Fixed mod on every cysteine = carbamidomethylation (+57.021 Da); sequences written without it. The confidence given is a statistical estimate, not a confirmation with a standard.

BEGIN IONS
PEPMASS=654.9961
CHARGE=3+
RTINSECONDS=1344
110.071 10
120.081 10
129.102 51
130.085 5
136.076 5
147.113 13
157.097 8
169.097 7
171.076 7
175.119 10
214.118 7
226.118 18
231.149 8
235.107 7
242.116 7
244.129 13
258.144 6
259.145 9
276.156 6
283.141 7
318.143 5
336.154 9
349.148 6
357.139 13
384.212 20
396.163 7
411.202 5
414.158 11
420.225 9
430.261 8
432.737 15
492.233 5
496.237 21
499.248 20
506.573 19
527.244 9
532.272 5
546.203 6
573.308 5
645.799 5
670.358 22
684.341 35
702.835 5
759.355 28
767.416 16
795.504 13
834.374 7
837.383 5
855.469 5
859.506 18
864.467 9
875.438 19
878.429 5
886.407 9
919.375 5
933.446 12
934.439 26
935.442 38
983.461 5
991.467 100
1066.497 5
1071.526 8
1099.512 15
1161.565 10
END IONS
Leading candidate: VNPFRPGDSEPPPAAGAQR [fairly confident]
Modified residues: none | Formula: C85H131N27O27 | Intensity explained: 19% | Bonds covered: 6 of 18 | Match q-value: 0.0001
Assigned peaks: 120.081 imm(F) | 175.119 y1 | 214.118 b2 | 384.212 y8^2 | 432.737 y9^2 | 573.308 y6 | 670.358 y7 | 767.416 y8 | 864.467 y9 | 875.438 y17^2 | 1071.526 a10 | 1099.512 b10

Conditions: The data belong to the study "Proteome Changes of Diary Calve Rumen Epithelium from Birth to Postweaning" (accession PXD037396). The material is from Bos taurus. Sample conditions: strain: Holstein; material: rumen epithelium. Cleaved with trypsin. Which instrument and fragmentation? Q Exactive HF and HCD.